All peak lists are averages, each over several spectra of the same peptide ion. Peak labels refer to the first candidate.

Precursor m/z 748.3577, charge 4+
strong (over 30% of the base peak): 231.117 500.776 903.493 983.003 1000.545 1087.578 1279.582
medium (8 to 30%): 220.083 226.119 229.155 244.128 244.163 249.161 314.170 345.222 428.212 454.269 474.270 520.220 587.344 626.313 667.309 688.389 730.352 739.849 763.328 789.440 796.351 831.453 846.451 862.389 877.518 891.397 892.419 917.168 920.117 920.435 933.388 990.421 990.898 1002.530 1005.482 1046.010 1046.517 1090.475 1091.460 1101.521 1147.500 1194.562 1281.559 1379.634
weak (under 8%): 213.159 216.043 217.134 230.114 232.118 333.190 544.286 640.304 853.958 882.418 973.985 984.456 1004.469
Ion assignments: b2 231.117; b2 iso1 232.118; int. IEA 314.170; y3 345.222; y4 474.270; y10^2 500.776; y11^2 544.286; y5 587.344; y6 688.389; y7 789.440; y8 846.451; y9 903.493; y10 1000.545; y11 1087.578; b21^2 1101.521
Candidate peptides:
1. MVLETGEHPGTLKDM[Oxidation]VC[Methylthio]SPGGTTIEAVR: 0.85
Chemical formula: C124H208N34O43S4
Monoisotopic mass: 2989.4017 Da
Explained intensity: 37%
Bond coverage: 10 of 27
Residues the ladder does not order: M1-V2, L3-C17, A26-R28

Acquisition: The sample comes from Escherichia coli. The spectra were recorded with HCD fragmentation.